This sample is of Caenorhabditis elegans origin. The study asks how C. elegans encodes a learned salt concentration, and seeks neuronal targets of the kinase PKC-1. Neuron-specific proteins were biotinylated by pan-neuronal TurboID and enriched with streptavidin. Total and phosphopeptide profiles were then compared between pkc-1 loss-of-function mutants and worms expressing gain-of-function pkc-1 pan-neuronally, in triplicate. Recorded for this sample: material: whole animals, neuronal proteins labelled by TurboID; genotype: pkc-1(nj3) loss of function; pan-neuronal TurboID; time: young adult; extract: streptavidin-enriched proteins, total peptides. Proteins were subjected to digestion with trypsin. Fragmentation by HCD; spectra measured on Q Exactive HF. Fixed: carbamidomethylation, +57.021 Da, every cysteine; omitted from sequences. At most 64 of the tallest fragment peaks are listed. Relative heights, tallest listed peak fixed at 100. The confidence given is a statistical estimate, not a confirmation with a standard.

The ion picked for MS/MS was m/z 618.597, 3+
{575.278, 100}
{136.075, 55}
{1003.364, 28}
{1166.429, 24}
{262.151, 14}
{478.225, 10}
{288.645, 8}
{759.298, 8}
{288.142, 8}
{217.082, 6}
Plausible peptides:
- EHFDTEEDYIPSESR - 90%
Modified residues: none
Share of listed intensity explained: 97%
Cleavages seen: 6 of 14
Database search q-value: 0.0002
Fragment ions: 136.075 -> Imm-Y, 217.082 -> internal DT, 262.151 -> y2, 288.142 -> y5 2+, 478.225 -> y4, 575.278 -> y5, 759.298 -> b6, 1003.364 -> b8, 1166.429 -> b9